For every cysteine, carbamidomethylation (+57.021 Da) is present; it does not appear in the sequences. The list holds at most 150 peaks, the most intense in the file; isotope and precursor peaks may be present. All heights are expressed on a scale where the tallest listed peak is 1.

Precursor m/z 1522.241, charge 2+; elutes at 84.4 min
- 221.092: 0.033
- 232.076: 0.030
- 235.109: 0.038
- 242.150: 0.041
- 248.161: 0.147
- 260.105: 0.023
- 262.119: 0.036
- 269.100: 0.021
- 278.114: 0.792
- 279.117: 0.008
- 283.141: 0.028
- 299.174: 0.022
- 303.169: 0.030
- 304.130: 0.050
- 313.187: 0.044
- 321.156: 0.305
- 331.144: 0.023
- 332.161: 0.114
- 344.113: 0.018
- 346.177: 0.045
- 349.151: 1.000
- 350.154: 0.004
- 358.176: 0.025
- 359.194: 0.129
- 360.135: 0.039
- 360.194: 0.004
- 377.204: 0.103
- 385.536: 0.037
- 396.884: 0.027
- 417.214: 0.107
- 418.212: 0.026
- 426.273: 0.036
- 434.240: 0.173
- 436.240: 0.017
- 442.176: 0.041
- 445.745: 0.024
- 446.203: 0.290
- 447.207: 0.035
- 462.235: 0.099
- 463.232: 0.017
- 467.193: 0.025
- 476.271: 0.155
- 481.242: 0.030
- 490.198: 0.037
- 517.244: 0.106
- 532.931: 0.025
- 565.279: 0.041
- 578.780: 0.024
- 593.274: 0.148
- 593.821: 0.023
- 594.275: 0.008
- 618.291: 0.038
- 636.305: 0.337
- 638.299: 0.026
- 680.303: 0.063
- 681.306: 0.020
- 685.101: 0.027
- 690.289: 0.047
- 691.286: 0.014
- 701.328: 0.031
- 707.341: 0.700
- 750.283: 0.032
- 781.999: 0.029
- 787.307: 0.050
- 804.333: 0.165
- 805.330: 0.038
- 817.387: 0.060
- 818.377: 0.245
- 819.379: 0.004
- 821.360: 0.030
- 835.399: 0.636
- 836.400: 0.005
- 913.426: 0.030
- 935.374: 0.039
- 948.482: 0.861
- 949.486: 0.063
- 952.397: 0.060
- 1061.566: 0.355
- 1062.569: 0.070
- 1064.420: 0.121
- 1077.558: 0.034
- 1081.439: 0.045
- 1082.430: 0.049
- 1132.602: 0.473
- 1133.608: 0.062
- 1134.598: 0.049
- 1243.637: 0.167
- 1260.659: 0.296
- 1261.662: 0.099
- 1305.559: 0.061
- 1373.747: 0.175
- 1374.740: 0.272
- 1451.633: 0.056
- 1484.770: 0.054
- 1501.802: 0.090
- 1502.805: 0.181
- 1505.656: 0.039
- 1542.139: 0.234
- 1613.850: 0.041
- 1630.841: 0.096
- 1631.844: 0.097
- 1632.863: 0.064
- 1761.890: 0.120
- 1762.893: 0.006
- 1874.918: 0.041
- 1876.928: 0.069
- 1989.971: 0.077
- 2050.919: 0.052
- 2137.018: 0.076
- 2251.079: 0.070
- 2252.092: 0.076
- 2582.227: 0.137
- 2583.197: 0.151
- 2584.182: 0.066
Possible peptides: {"GGYAIPAYNFNNMEQLQAIIQACVETK": 0.99}
PTMs: only the fixed ones; Theoretical neutral mass: 3042.4579 Da; Explained intensity: 77%; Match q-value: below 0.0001; Residues whose order the peaks leave open: G1-Y3, P6-Y8, N9-F10, T26-K27
Assigned peaks:
221.09  int GY
232.08  int AC
235.11  int YA
242.15  int QL
248.16  y2
260.11  b3-H2O
262.12  int NF
278.11  b3
279.12  b3+i
313.19  int LQA
321.16  a4
331.14  b4-H2O
332.16  int PAY
349.15  b4
350.15  b4+i
359.19  y3-H2O
360.14  int NNM
360.19  y3-H2O+i
377.20  y3
426.27  int LQAI
434.24  a5
446.20  int PAYN
447.21  int PAYN+i
462.24  b5
476.27  y4
490.20  int CVET
593.27  int PAYNF
594.28  int PAYNF+i
618.29  y5-H2O
636.31  y5
707.34  y6
817.39  y7-H2O
818.38  y7-NH3
819.38  y7-NH3+i
835.40  y7
836.40  y7+i
948.48  y8
949.49  y8+i
1061.57  y9
1062.57  y9+i
1132.60  y10
1133.61  y10+i
1243.64  y11-NH3
1260.66  y11
1261.66  y11+i
1373.75  y12
1374.74  y12+i
1484.77  y13-NH3
1501.80  y13
1630.84  y14
1631.84  y14+i
1761.89  y15
1762.89  y15+i
1989.97  y17
2251.08  y19
2252.09  y19+i
2582.23  y22

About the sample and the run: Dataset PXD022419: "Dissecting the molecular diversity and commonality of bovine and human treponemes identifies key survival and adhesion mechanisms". The sample: organism: Treponema phagedenis; material: cell pellet. Enzyme: trypsin. Instrument for these spectra: Q Exactive.